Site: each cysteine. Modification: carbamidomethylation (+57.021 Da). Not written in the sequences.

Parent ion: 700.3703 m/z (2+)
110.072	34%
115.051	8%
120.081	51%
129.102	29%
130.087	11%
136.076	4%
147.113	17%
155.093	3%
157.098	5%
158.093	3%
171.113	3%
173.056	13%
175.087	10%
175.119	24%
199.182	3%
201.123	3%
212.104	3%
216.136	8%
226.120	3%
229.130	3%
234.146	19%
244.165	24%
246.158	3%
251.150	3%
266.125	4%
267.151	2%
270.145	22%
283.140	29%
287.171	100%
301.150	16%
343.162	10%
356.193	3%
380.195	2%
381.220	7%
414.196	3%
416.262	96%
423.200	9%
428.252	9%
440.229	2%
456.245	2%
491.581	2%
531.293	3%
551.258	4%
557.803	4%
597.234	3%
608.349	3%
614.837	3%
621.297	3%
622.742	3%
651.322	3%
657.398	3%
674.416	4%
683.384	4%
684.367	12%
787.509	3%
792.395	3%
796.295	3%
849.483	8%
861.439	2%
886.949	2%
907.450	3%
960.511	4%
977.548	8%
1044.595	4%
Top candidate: [+43.0058]-ELHQLQNLFSK - confident
Calculated mass: 1398.7256 Da; Mass error: +0.3 ppm; Share of listed intensity explained: 34%; Species: Homo sapiens; Observed mass: 1398.726 Da; Stretches of unproven order: L5-Q6, N7-L8
Peak identities:
- H immonium, 110.072
- F immonium, 120.081
- y1-H2O+, 129.102
- y1-NH3+, 130.087
- y1+, 147.113
- b1+, 173.056
- y2-H2O+, 216.136
- y2+, 234.146
- int LQN, 356.193
- y3+, 381.220
- b3+, 423.200
- b4+, 551.258
- y9++, 557.803
- y5+, 608.349
- b6+, 792.395
- y7+, 849.483
- y8-NH3+, 960.511
- y8+, 977.548

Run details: The sample was obtained from Homo sapiens. Sample details: material: lung tissue; clinical group: lung squamous cell carcinoma tumor; method: label-free LC-MS/MS, Q Exactive, basic reversed-phase fractionation; fraction: bRPLC fraction 07. Enzyme: trypsin. Fragmented by HCD.